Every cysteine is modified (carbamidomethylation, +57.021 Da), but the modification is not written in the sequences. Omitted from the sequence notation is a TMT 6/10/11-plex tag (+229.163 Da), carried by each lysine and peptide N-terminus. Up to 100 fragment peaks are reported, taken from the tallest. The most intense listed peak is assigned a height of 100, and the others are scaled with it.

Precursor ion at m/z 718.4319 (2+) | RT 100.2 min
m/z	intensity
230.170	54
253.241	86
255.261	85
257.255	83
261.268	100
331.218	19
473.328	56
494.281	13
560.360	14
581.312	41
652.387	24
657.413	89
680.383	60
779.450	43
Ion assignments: {"y2": 473.328, "y3": 560.360, "y4": 657.413, "b1": 331.218, "b2": 494.281, "b3": 581.312, "b4": 680.383, "b5": 779.450, "a4": 652.387, "whole tag": 230.170}
Interpretation: TYSVVPSPK (confident)
Modified residues: only the fixed ones
Elemental formula: C61[13C]8H112N12[15N]2O18
Calculated monoisotopic mass: 1434.8488 Da
Precursor error: +0.3 ppm
Bond coverage: 7 of 8
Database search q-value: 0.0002
Taxon: Mytilus galloprovincialis
Precursor neutral mass: 1434.849 Da
Order not fixed by the main ion series: P8-K9

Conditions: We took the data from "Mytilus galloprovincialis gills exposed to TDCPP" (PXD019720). Sample organism: Mytilus galloprovincialis. Sample conditions: run type: fraction series; material: gills; mixed conditions: control, solvent control (acetone) and TDCPP 10 µg/L at 7 and 28 days; extract: high pH reversed-phase peptide fraction; fraction: fraction 6. enzyme=trypsin. These spectra were measured on LTQ Orbitrap Elite.